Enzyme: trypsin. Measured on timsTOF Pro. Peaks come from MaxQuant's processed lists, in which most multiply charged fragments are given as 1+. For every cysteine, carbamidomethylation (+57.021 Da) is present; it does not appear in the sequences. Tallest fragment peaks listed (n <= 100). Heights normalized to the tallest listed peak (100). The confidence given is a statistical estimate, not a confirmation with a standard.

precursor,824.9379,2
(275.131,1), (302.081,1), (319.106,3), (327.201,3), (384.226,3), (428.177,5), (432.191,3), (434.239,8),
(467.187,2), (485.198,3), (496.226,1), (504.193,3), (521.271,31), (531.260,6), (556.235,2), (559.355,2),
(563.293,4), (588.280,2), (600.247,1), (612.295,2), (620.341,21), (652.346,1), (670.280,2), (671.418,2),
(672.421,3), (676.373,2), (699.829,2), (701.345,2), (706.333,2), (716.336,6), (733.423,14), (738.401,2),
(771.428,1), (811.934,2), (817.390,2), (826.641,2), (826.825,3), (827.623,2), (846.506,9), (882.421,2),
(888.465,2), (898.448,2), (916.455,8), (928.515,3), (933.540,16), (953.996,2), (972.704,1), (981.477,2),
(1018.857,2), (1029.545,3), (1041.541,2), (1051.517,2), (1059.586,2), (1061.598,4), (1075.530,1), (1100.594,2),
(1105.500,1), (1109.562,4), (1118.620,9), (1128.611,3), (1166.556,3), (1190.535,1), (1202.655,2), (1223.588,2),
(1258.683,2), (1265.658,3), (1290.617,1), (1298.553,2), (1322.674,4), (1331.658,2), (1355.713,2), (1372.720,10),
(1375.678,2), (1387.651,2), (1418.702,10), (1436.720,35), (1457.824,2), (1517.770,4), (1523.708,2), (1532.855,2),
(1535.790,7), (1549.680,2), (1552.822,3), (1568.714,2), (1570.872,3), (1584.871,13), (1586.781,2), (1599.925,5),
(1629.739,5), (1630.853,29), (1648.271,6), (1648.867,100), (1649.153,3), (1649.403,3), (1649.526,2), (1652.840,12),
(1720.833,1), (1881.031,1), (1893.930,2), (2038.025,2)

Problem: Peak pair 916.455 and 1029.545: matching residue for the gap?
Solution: Difference 113.090, in line with leucine or isoleucine (L/I) (residue mass 113.084).

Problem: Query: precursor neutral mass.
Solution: Using (m/z − 1.00728) × 2, the mass is 1647.861 Da.

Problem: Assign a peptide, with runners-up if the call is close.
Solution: LVNGM(ox)GQSLIVSWTK (99%)

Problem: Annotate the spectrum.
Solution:
- 319.106: internal NGM(ox)
- 327.201: b3
- 384.226: b4
- 434.239: y3
- 521.271: y4
- 531.260: b5
- 588.280: b6
- 620.341: y5
- 716.336: b7
- 733.423: y6
- 846.506: y7
- 888.465: a9
- 898.448: b9-H2O
- 916.455: b9
- 933.540: y8
- 1029.545: b10
- 1061.598: y9
- 1118.620: y10
- 1128.611: b11
- 1258.683: y12-CH4SO
- 1265.658: y11
- 1322.674: y12
- 1372.720: y13-CH4SO
- 1418.702: y13-H2O
- 1436.720: y13
- 1517.770: y14-H2O
- 1535.790: y14
- 1648.867: p

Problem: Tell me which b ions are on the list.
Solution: b3, b4, b5, b6, b7, b9, b10 and b11.

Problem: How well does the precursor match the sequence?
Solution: Referenced to the computed m/z of 824.9400, the error is -2.5 ppm.

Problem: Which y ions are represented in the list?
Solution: y3, y4, y5, y6, y7, y8, y9, y10, y11, y12, y13 and y14.

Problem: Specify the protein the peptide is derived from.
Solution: Exportin-T (Xpot, Q9CRT8), residues 295 to 309.